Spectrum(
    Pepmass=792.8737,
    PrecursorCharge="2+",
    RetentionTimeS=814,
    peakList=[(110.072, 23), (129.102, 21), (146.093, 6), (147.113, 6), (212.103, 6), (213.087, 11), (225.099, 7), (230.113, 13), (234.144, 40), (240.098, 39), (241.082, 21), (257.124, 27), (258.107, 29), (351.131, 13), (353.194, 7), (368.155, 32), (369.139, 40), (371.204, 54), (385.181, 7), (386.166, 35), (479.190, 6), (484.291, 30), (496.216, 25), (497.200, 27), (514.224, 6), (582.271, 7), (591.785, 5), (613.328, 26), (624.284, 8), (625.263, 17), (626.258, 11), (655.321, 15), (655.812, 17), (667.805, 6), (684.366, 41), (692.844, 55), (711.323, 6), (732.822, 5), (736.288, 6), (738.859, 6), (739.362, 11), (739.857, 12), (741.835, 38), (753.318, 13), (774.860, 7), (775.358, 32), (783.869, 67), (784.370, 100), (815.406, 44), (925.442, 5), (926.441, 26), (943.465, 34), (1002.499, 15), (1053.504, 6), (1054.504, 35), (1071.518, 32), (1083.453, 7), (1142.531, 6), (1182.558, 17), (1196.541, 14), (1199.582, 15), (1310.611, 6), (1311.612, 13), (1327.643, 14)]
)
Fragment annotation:
  147.11 y1 +K
  234.14 y2 +S
  371.20 y3 +H
  484.29 y4 +L
  613.33 y5 +E
  684.37 y6 +A
  815.41 y7 +M
  943.47 y8 +Q
  1071.52 y9 +Q
  1199.58 y10 +Q
  1327.64 y11 +Q
  258.11 b2 +QE
  386.17 b3 +Q
  514.22 b4 +Q
  129.10 y1-H2O
  353.19 y3-H2O
  925.44 y8-H2O
  926.44 y8-NH3
  1053.50 y9-H2O
  1054.50 y9-NH3
  1182.56 y10-NH3
  591.79 y10-NH3++
  1310.61 y11-NH3
  655.32 y11-H2O++
  655.81 y11-NH3++
  240.10 b2-H2O
  241.08 b2-NH3
  368.16 b3-H2O
  369.14 b3-NH3
  496.22 b4-H2O
  497.20 b4-NH3
  625.26 b5-NH3
  753.32 b6-NH3
  1083.45 b9-H2O
  1196.54 b10-H2O
  230.11 a2
  783.87 prec-H2O++
  784.37 prec-NH3++
  225.10 int(HS)
  257.12 int(QQ)
  385.18 int(QQQ)
  110.07 immonium H
Proposed sequence: QEQQQQMAELHSK
Reliability: high
Error: -2.1 ppm; Share of listed intensity explained: 78%; From protein: Ribosome-binding protein 1 (RRBP1, Q9P2E9); Protein positions: 909-921; Taxon: Homo sapiens; Measured neutral mass: 1583.733 Da; Order not fixed by the main ion series: Q1-E2

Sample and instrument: The biological source of the sample is Homo sapiens. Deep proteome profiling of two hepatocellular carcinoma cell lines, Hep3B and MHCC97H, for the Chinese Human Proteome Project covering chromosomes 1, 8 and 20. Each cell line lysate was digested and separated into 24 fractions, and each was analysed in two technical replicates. Experimental condition: run type: fraction series; strain: Hep3B; material: cells; health: hepatocellular carcinoma; method: Q Exactive, data-dependent LC-MS/MS; fraction: fraction 17. For these spectra the fragmentation method was HCD.